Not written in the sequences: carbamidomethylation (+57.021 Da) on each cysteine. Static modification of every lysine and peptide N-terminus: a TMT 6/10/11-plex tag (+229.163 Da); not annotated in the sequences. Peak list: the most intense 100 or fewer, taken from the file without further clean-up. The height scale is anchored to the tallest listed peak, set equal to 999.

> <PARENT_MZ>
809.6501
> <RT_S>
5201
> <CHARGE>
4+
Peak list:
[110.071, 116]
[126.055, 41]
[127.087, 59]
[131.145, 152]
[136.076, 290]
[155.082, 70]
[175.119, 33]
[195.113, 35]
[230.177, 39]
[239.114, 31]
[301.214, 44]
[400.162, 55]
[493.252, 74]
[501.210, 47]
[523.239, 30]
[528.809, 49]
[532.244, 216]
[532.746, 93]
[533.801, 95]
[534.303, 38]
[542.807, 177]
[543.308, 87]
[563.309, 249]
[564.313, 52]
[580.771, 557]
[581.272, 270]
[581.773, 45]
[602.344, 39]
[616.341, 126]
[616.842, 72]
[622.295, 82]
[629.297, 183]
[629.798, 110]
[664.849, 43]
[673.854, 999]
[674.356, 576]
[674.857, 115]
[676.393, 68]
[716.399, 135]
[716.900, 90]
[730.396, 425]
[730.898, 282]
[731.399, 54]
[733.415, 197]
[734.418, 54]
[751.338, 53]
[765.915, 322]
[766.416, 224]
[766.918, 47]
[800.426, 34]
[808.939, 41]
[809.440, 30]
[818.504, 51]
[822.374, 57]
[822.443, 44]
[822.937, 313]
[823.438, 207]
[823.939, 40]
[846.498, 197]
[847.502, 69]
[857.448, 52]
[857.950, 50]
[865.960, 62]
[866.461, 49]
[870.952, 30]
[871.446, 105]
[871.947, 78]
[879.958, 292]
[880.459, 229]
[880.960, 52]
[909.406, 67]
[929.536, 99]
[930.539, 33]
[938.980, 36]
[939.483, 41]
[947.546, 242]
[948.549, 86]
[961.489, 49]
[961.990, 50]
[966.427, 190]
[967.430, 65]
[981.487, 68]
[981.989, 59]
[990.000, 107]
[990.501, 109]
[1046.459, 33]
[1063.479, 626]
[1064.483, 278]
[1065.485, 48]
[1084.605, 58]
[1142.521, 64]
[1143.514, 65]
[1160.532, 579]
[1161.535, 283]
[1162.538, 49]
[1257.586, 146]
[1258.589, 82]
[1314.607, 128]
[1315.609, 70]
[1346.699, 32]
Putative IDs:
#1 AFDLGITHFDLANNYGPPPGSAEENFGR [very strong, 99%]
Calculated monoisotopic mass: 3234.5573 Da
Precursor mass error: +4.3 ppm
Matched intensity: 94%
Backbone bonds with an ion: 24 of 27
Protein match: L-glyceraldehyde 3-phosphate reductase (gpr, Q8X529)
Protein's organism: Escherichia coli
Neutral mass: 3234.571 Da
Residues the ladder does not order: F2-D3, N25-G27
Assigned peaks: 110.071 imm. H; 127.087 int(GP-CO); 131.145 tag reporter; 136.076 imm. Y; 155.082 int(GP); 175.119 y1; 195.113 int(PP); 239.114 int(TH); 301.214 b1; 400.162 int(HFD); 493.252 y4; 501.210 int(THFD); 523.239 y10-H2O 2+; 532.244 y10 2+; 532.746 y10 2+ M+1; 533.801 b8-H2O 2+; 534.303 b8-H2O 2+ M+1; 542.807 b8 2+; 543.308 b8 2+ M+1; 563.309 b3; 564.313 b3 M+1; 580.771 y11 2+; 581.272 y11 2+ M+1; 581.773 y11 2+ M+2; 616.341 b9 2+; 616.842 b9 2+ M+1; 622.295 y5; 629.297 y12 2+; 629.798 y12 2+ M+1; 664.849 b10-H2O 2+; 673.854 b10 2+; 674.356 b10 2+ M+1; 674.857 b10 2+ M+2; 676.393 b4; 730.396 b11 2+; 730.898 b11 2+ M+1; 731.399 b11 2+ M+2; 733.415 b5; 734.418 b5 M+1; 751.338 y6; 765.915 b12 2+; 766.416 b12 2+ M+1; 766.918 b12 2+ M+2; 818.504 a6; 822.374 y7; 822.937 b13 2+; 823.438 b13 2+ M+1; 823.939 b13 2+ M+2; 846.498 b6; 847.502 b6 M+1; 870.952 b14-H2O 2+; 871.446 b14-NH3 2+; 871.947 b14-NH3 2+ M+1; 879.958 b14 2+; 880.459 b14 2+ M+1; 880.960 b14 2+ M+2; 909.406 y8; 929.536 b7-H2O; 930.539 b7-H2O M+1; 947.546 b7; 948.549 b7 M+1; 961.489 b15 2+; 961.990 b15 2+ M+1; 966.427 y9; 967.430 y9 M+1; 981.487 b16-NH3 2+; 981.989 b16-NH3 2+ M+1; 990.000 b16 2+; 990.501 b16 2+ M+1; 1046.459 y10-NH3; 1063.479 y10; 1064.483 y10 M+1; 1065.485 y10 M+2; 1084.605 b8; 1142.521 y11-H2O; 1143.514 y11-NH3; 1160.532 y11; 1161.535 y11 M+1; 1162.538 y11 M+2; 1257.586 y12; 1258.589 y12 M+1; 1314.607 y13; 1315.609 y13 M+1; 1346.699 b10

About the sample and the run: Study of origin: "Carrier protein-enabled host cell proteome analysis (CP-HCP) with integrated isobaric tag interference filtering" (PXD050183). Species sampled: Escherichia coli. The proteins underwent trypsin digestion. Fragment spectra were generated by HCD and measured on Orbitrap Fusion.